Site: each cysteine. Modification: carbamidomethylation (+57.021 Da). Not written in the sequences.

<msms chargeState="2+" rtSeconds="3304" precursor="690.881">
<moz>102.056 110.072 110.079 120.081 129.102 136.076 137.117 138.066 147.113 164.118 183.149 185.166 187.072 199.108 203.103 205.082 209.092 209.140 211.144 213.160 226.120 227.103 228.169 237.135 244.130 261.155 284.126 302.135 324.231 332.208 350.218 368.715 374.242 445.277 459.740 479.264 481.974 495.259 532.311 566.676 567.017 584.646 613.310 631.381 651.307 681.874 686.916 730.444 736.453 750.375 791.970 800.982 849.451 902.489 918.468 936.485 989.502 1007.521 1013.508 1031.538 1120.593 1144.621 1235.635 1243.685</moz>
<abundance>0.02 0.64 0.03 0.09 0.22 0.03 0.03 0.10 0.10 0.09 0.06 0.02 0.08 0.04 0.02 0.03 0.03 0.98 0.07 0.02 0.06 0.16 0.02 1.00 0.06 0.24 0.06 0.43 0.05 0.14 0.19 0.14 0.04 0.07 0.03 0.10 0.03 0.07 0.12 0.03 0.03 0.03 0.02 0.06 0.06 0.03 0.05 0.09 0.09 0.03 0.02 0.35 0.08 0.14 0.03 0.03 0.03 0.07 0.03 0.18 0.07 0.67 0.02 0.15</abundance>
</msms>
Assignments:
  147.113 y1 +K
  261.155 y2 +N
  374.242 y3 +L
  445.277 y4 +A
  532.311 y5 +S
  631.381 y6 +V
  730.444 y7 +V
  902.489 y9 +GD
  1031.538 y10 +E
  1144.621 y11 +I
  1243.685 y12 +V
  237.135 b2 +HV
  350.218 b3 +I
  479.264 b4 +E
  651.307 b6 +GD
  750.375 b7 +V
  849.451 b8 +V
  936.485 b9 +S
  1007.521 b10 +A
  1120.593 b11 +L
  129.102 y1-H2O
  244.130 y2-NH3
  1013.508 y10-H2O
  332.208 b3-H2O
  918.468 b9-H2O
  459.740 b9-H2O(2+)
  989.502 b10-H2O
  495.259 b10-H2O(2+)
  209.140 a2
  681.874 parent-H2O(2+)
  185.166 int. VI-CO
  187.072 int. EG
  213.160 int. VI
  102.056 imm E
  110.072 imm H
Proposed peptide: HVIEGDVVSALNK (confident, 99%)
Modified residues: none
Formula: C60H101N17O20
Intensity explained: 73%
Bond coverage: 11 of 12
Source protein: LIM and senescent cell antigen-like-containing domain protein 2 (LIMS2, Q7Z4I7)
Residues: 262-274
Protein's organism: Homo sapiens
Observed mass: 1379.747 Da

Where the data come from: The sample was prepared from Homo sapiens. Fragmentation was carried out by HCD.